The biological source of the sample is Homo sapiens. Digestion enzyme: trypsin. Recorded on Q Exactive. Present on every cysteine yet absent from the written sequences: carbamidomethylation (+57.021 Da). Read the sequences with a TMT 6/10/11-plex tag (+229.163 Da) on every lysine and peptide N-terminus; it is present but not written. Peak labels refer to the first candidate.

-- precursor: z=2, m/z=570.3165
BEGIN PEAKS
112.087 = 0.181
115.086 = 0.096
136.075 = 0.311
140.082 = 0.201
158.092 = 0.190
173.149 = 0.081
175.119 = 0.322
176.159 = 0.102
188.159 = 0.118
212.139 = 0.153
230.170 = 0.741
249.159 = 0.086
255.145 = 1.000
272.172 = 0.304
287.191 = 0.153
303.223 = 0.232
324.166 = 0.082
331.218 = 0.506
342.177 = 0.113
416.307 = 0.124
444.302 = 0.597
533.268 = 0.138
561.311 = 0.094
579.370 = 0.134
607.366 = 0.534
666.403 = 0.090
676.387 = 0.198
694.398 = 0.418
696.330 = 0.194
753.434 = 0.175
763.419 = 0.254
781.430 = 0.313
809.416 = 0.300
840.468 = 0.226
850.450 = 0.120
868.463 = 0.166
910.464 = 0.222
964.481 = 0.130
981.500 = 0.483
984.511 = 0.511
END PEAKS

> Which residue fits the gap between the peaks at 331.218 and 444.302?
The gap is 113.084, which matches leucine or isoleucine (L/I), residue mass 113.084.

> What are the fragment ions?
y1	175.12
y2	272.17
y5	533.27
y6	696.33
y7	809.42
b1	331.22
b2	444.30
b3	607.37
b4	694.40
b5	781.43
b6	868.46
y1-NH3	158.09
y2-NH3	255.15
y3-NH3	342.18
b4-H2O	676.39
b5-H2O	763.42
b6-H2O	850.45
a1	303.22
a2	416.31
a3	579.37
a4	666.40
a5	753.43
a6	840.47
p-H2O(2+)	561.31
immonium R-NH3	112.09
immonium Y	136.08
intact tag	230.17

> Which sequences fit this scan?
TLYSSSPR [high]